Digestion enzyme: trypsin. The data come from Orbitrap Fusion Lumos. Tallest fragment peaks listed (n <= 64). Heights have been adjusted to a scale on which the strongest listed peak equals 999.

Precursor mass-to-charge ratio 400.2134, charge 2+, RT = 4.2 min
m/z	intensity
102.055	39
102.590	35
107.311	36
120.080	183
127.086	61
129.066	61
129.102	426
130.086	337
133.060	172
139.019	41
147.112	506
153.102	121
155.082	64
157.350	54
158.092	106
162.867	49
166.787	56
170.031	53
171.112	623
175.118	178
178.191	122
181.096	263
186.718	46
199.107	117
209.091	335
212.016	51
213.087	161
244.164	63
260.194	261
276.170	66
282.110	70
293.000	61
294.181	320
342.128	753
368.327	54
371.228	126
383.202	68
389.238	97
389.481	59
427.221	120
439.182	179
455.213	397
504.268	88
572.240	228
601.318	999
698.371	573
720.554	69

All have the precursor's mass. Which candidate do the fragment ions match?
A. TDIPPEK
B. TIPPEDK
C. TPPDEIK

Answer: C
The counts of b and y ions that match are 3 for A, 2 for B and 7 for C.

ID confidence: very high
Peak annotations:
m/z 102.055: imm E
m/z 129.102: y1-H2O+
m/z 130.086: y1-NH3+
m/z 147.112: y1+
m/z 171.112: a2+
m/z 181.096: b2-H2O+
m/z 199.107: b2+
m/z 213.087: int PD
m/z 260.194: y2+
m/z 342.128: int PDE
m/z 371.228: y3-H2O+
m/z 389.238: y3+
m/z 439.182: int PPDE
m/z 455.213: int PDEI
m/z 504.268: y4+
m/z 601.318: y5+
m/z 698.371: y6+